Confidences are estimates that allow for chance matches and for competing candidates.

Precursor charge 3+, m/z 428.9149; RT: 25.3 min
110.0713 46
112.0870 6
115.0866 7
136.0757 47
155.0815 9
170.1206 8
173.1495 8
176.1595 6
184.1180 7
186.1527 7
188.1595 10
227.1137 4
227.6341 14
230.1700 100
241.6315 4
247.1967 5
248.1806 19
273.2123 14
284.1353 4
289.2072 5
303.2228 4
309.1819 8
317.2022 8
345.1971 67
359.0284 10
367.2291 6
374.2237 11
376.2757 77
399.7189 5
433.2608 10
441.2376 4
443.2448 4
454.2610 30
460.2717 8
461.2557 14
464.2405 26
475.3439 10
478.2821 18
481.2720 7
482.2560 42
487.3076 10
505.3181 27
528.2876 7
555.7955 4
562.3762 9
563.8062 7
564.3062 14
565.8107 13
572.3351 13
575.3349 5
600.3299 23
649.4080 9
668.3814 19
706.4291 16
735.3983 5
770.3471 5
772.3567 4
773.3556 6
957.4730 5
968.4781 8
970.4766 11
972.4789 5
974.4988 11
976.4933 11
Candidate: [TMT6plex]-DHPGSSVK[TMT6plex], very high
Calculated monoisotopic mass: 1283.7239 Da
Precursor error: -0.8 ppm
Bond coverage: 7 of 7
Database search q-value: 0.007
Organism: Mus musculus
Observed mass: 1283.723 Da
Fragment matches: [(230.1700, "whole tag"), (376.2757, "y1"), (345.1971, "b1"), (110.0713, "immonium H"), (482.2560, "b2"), (454.2610, "a2"), (464.2405, "b2-18"), (706.4291, "y5"), (475.3439, "y2"), (649.4080, "y4"), (562.3762, "y3"), (317.2022, "a1"), (241.6315, "b2^2+")]

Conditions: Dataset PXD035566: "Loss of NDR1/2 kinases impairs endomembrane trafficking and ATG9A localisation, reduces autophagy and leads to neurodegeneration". Source organism: Mus musculus. Sample conditions: strain: C57BL/6J background; material: hippocampus; time: postnatal day 20; extract: total proteome (phospho-enrichment flow-through), high-pH reversed-phase fraction; tmt mix: 5 control and 5 Ndr1/2 double knockout hippocampi; fraction: high-pH fraction 4. Proteins were cut into peptides with trypsin. These are HCD spectra acquired on Orbitrap Eclipse.